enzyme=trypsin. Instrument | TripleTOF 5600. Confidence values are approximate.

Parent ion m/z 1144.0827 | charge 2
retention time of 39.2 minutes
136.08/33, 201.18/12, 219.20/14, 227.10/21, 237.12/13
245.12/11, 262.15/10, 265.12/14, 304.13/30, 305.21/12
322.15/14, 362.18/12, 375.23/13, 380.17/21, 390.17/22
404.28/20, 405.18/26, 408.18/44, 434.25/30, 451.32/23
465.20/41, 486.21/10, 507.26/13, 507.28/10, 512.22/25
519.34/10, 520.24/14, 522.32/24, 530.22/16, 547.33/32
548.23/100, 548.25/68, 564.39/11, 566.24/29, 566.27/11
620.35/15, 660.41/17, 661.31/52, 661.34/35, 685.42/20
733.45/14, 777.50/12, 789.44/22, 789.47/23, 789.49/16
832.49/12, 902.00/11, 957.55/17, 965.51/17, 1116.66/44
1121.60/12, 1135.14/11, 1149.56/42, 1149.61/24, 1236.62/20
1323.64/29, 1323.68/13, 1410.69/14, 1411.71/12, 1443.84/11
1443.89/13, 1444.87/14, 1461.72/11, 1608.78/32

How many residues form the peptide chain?
21 residues in total.

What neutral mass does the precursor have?
The expression (m/z − 1.00728) × 2 evaluates to 2286.151 Da.

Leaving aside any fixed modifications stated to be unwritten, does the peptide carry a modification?
Yes, acetylation on the N-terminus.

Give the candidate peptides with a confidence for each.
1. (ac)-TTYGTIPTSSSPSSNLEFLSR: 99%

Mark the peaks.
m/z 136.08: immonium Y
m/z 227.10: b2-H2O
m/z 245.12: b2
m/z 262.15: y2
m/z 375.23: y3
m/z 390.17: b3-H2O
m/z 408.18: b3
m/z 465.20: b4
m/z 548.23: b5-H2O
m/z 566.24: b5
m/z 661.31: b6-H2O
m/z 965.51: y8
m/z 1149.61: y10
m/z 1236.62: y11
m/z 1323.64: y12
m/z 1410.69: y13
m/z 1608.78: y15

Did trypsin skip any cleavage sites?
It has none.